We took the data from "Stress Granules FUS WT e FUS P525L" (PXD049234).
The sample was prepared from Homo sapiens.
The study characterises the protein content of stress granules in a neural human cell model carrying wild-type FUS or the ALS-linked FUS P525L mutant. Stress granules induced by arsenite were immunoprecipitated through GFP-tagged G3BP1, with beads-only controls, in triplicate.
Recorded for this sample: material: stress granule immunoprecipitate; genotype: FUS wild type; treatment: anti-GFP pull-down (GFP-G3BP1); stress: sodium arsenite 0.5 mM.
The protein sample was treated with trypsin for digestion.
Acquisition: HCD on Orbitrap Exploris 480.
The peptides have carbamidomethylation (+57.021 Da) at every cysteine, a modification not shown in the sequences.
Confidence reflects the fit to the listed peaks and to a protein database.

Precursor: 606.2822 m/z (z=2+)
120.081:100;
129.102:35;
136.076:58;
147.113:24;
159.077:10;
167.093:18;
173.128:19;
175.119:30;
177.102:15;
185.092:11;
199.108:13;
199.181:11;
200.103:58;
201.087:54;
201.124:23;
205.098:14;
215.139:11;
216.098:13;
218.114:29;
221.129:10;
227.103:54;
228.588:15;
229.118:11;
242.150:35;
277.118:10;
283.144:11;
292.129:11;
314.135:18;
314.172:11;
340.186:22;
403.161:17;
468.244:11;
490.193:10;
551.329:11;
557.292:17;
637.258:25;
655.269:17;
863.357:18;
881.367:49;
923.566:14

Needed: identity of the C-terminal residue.
The residue is alanine (A).

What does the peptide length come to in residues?
Length: 11 residues.

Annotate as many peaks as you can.
y2 218.114
y5 557.292
b2 205.098
b3 292.129
b6 655.269
b8 881.367
y2-H2O 200.103
y2-NH3 201.087
y3-NH3 314.172
b4-H2O 403.161
b6-H2O 637.258
b8-H2O 863.357
a2 177.102
int(SPE) 314.135
int(PEL) 340.186
int(PELQ) 468.244
immonium F 120.081

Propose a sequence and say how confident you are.
FGSEFSPELQA
Conf.: 0.99

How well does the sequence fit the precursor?
That is an error of -0.6 ppm, since the calculated m/z is 606.2826.

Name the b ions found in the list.
b2, b3, b6 and b8.

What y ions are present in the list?
y2 and y5.

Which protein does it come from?
Hemoglobin fetal subunit beta (P02081, Bos taurus), residues 117 to 127.